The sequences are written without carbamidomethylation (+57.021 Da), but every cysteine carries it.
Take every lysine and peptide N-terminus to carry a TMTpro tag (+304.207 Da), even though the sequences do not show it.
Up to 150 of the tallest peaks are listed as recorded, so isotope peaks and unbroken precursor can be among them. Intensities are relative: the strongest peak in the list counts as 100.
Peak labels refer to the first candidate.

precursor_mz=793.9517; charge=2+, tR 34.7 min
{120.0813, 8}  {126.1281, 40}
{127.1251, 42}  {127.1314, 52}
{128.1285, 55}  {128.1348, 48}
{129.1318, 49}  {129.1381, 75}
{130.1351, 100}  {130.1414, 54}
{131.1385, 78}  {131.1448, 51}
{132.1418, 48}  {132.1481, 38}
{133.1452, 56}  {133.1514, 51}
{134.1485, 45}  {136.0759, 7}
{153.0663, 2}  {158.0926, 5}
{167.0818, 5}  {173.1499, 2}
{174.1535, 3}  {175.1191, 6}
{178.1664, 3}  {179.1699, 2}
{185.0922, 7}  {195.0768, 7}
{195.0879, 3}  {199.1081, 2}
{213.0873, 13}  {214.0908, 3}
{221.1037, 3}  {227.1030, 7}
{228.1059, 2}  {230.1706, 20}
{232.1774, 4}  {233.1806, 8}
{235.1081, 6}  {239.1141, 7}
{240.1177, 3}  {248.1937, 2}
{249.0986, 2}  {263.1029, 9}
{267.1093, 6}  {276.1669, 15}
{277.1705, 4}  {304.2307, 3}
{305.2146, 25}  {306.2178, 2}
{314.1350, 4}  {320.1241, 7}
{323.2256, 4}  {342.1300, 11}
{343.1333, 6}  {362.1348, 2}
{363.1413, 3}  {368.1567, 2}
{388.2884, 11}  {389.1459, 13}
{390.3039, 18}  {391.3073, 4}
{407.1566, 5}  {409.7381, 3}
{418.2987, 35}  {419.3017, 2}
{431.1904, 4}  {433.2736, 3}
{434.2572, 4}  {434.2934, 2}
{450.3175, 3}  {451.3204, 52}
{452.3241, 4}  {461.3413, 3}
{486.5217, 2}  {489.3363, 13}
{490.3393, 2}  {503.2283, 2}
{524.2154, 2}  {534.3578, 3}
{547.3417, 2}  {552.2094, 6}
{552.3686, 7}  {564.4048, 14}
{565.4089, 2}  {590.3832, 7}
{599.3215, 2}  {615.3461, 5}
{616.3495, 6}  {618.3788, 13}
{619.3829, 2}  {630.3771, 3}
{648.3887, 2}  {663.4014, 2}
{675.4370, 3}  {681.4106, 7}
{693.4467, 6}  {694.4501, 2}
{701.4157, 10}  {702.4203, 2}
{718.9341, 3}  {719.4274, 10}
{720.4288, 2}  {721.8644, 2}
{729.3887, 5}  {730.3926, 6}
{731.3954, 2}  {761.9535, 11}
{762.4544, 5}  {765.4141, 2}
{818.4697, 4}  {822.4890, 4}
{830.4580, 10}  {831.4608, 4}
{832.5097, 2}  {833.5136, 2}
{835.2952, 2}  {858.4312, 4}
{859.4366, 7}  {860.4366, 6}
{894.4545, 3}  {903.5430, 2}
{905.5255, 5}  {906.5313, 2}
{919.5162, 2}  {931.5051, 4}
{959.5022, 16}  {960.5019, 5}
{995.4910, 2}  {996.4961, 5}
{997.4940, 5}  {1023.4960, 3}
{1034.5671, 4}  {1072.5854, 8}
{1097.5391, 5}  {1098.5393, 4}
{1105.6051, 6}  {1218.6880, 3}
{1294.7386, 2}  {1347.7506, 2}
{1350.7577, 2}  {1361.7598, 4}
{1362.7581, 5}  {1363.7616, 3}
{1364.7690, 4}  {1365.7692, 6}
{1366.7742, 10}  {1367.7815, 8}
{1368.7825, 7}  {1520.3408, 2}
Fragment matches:
mz,ion
126.1281,tag reporter
127.1251,tag reporter
127.1314,tag reporter
128.1285,tag reporter
128.1348,tag reporter
129.1318,tag reporter
129.1381,tag reporter
130.1351,tag reporter
130.1414,tag reporter
131.1385,tag reporter
131.1448,tag reporter
132.1418,tag reporter
132.1481,tag reporter
133.1452,tag reporter
133.1514,tag reporter
134.1485,tag reporter
305.2146,intact tag
306.2178,intact tag isotope
390.3039,a1
391.3073,a1 isotope
418.2987,b1
419.3017,b1 isotope
434.2934,y1-NH3
451.3204,y1
452.3241,y1 isotope
461.3413,a2
489.3363,b2
490.3393,b2 isotope
564.4048,y2
565.4089,y2 isotope
590.3832,a3
618.3788,b3
619.3829,b3 isotope
675.4370,y3-H2O
693.4467,y3
694.4501,y3 isotope
701.4157,b4-CH4SO
702.4203,b4-CH4SO isotope
761.9535,p-CH4SO++
762.4544,p-CH4SO++ isotope
765.4141,b4
822.4890,y4
830.4580,b5-CH4SO
831.4608,b5-CH4SO isotope
894.4545,b5
905.5255,y5-CH4SO
906.5313,y5-CH4SO isotope
959.5022,b6-CH4SO
960.5019,b6-CH4SO isotope
1023.4960,b6
1034.5671,y6-CH4SO
1072.5854,b7-CH4SO
1105.6051,y7-CH4SO
Putative peptide: LAEM(ox)EEIK
Est. probability: 0.99
Mods: oxidation on M4
Formula: C57[13C]14H121N11[15N]4O22S
Share of listed intensity explained: 72%
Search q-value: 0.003
Protein match: Early endosome antigen 1 (Eea1, A0A8I6AIN6)
Protein positions: 1273-1280
Taxon: Rattus norvegicus
Observed mass: 1585.889 Da
Residues the ladder does not order: none

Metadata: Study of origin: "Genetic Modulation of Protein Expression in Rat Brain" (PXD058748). Taxonomy: Rattus norvegicus. Sample details: material: whole brain. Protease: trypsin. Tandem mass spectra were obtained on Orbitrap Fusion by means of HCD fragmentation.